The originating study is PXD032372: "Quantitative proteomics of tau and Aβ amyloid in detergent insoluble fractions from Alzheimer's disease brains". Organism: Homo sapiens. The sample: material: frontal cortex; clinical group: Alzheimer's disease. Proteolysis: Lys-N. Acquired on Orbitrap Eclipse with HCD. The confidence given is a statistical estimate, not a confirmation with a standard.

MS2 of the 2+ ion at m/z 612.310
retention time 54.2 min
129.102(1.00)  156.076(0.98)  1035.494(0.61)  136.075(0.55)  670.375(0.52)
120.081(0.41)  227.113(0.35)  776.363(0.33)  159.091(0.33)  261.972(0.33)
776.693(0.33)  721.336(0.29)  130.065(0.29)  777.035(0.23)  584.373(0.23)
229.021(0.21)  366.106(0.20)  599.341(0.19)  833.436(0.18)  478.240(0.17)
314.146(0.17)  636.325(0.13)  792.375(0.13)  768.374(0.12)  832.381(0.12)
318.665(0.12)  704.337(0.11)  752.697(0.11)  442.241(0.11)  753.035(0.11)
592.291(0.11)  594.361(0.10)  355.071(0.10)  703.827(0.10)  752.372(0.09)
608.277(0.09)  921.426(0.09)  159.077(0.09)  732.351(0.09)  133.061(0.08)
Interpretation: KEVEIAYSDVA, probable, 90%
Chemical formula: C54H86N12O20; Bond coverage: 4 of 10; Source protein: Chloride intracellular channel protein 4 (CLIC4, Q9Y696); Taxon: Homo sapiens; Observed mass: 1222.605 Da
Explained peaks:
* 1035.494 = b9
* 136.075 = Y immonium
* 670.375 = b6
* 599.341 = b5
* 833.436 = b7